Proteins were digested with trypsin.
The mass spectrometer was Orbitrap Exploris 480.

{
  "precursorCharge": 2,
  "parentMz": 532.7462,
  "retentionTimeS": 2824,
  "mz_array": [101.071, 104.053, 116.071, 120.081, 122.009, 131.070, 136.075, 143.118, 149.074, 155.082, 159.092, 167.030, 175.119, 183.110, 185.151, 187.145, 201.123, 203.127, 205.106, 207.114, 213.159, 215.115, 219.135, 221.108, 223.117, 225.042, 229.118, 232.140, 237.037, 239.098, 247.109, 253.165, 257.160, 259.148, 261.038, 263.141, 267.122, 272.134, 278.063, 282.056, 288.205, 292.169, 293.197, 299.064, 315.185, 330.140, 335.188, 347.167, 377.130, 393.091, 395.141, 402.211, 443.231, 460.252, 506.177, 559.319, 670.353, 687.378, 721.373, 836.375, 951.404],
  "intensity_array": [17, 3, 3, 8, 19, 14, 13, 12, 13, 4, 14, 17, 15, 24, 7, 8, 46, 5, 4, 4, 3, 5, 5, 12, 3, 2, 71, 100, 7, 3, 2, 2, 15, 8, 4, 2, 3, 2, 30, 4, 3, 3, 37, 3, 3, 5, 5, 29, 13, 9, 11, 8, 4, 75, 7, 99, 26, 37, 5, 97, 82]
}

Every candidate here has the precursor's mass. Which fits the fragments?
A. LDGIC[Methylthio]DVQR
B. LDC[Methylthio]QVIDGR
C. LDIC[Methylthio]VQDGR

B = LDC[Methylthio]QVIDGR. How many b and y ions match? 4 for A, 10 for B and 6 for C.

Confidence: 99%
Peaks accounted for:
101.071 Q immonium
175.119 y1
201.123 a2
213.159 internal-VI
215.115 y2-NH3
229.118 b2
232.140 y2
278.063 internal-C[Methylthio]Q
330.140 y3-NH3
335.188 y6-H2O++
347.167 y3
377.130 internal-C[Methylthio]QV
393.091 internal-DC[Methylthio]Q
460.252 y4
506.177 b4
559.319 y5
670.353 y6-NH3
687.378 y6
836.375 y7
951.404 y8